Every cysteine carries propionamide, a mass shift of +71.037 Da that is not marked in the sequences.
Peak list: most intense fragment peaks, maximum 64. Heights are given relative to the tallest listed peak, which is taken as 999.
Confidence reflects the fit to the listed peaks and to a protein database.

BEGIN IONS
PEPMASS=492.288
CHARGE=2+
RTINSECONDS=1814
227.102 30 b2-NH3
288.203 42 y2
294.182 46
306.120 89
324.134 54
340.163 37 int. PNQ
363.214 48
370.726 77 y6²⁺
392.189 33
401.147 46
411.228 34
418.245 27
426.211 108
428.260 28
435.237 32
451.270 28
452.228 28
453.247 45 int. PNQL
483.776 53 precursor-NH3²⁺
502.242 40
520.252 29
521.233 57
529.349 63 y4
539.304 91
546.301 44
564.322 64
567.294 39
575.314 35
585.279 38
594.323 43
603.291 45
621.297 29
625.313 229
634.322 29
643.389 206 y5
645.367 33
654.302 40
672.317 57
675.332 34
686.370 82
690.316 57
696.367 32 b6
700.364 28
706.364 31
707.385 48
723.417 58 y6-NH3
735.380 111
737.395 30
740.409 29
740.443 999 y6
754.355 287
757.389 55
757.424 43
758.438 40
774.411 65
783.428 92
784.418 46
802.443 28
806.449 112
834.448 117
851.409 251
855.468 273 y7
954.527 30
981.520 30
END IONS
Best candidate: KDPNQLIR
Assignment confidence: 0.99
Modified residues: none; Matched intensity: 38%; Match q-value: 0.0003; Measured neutral mass: 982.561 Da; Peptide ends: one end was not made by the enzyme; Order not shown by the fragments: Q5-L6, I7-R8

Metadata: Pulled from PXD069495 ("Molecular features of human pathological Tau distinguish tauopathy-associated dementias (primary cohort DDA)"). Material from Homo sapiens was analysed. Sample conditions: material: cerebral cortex; clinical group: chronic traumatic encephalopathy; extract: sarkosyl-insoluble fraction. Peptides were generated by digestion with trypsin. The measurements were made on timsTOF Pro.